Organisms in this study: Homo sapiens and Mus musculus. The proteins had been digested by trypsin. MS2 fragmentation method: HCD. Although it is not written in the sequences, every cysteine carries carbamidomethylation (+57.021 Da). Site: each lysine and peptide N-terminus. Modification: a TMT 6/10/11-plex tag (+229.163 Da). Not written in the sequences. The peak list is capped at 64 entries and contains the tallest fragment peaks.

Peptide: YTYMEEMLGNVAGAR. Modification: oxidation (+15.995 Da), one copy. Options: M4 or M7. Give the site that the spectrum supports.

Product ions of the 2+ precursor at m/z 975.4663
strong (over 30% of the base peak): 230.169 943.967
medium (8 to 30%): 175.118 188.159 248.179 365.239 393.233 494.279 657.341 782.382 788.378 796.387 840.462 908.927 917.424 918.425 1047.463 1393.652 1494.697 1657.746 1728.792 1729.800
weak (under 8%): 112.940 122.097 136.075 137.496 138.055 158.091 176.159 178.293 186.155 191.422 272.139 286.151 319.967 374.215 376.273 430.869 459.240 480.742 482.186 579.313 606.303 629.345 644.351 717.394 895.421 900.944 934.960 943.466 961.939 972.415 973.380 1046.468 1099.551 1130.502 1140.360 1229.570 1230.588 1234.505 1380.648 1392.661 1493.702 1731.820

The ions b4 at 788.378, b5 at 917.424 and b6 at 1046.468 fit M7 and not M4. The site turns out to be M7: YTYMEEM[+15.9949]LGNVAGAR.

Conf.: high
Assignments: {"tag ion": 230.169, "b1": 393.233, "b2": 494.279, "y1": 175.118, "a1": 365.239, "b5+i": 918.425, "b3": 657.341, "y9-CH4SO": 840.462, "b5": 917.424, "b4": 788.378, "b6": 1046.468, "a3": 629.345, "y3-NH3": 286.151, "y7": 644.351, "p-CH4SO²⁺": 943.466, "y13-CH4SO": 1392.661, "y14-CH4SO": 1493.702, "y4": 374.215, "y1-NH3": 158.091, "Y immonium": 136.075}